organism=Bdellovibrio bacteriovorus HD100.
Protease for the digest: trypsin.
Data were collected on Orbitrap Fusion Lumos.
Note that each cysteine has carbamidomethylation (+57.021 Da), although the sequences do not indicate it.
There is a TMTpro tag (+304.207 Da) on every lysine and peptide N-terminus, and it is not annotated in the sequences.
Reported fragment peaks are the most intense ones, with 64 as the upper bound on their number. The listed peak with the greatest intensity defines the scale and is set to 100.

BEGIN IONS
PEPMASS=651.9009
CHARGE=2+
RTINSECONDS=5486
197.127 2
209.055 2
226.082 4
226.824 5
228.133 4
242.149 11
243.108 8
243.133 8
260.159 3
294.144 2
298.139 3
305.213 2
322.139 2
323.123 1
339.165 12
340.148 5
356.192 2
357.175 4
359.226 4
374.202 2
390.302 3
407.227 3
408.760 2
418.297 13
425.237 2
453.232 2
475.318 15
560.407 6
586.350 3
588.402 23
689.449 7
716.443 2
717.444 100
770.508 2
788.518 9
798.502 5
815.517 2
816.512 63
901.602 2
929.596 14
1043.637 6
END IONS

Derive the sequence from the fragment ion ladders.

The precursor at m/z 651.9009 with charge 2+ has a neutral mass of 1301.787 Da.

y ions: C-terminus first, starting mass water plus a proton (19.018):
y2 260.159: +241.141 = a gap that fits L/I + Q (order open)
y3 374.202: +114.043 = N
y5 586.350: +212.148 = a gap that fits L/I + V (order open)
Taking the last y ion from MH+ leaves 716.44 = unidentified residues

With a proton (1.007) as the starting point, the b ladder from the N-terminus reads:
b1 418.297: +417.290 = L/I with the terminal +304.21
b2 475.318: +57.021 = G
b3 588.402: +113.084 = L/I
b4 717.444: +129.042 = E
b5 816.512: +99.068 = V
b6 929.596: +113.084 = L/I
b7 1043.637: +114.041 = N
Gap from the last b ion to MH+ - H2O: 241.15 = a gap that fits L/I + Q (order open)

From these steps alone: LGLEVLN<241.141>. I and L are not distinguished.

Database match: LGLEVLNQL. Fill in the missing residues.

QL weighs 241.143, for the gap of 241.141.
The peptide's calculated mass is 1301.788 Da.

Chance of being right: 99%
Peaks accounted for: 228.133 is internal LN; 242.149 is y2-H2O+; 243.108 is internal NQ; 243.133 is y2-NH3+; 260.159 is y2+; 305.213 is cleaved tag; 356.192 is y3-H2O+; 357.175 is y3-NH3+; 374.202 is y3+; 390.302 is a1+; 418.297 is b1+; 475.318 is b2+; 560.407 is a3+; 586.350 is y5+; 588.402 is b3+; 689.449 is a4+; 717.444 is b4+; 788.518 is a5+; 798.502 is b5-H2O+; 816.512 is b5+; 901.602 is a6+; 929.596 is b6+; 1043.637 is b7+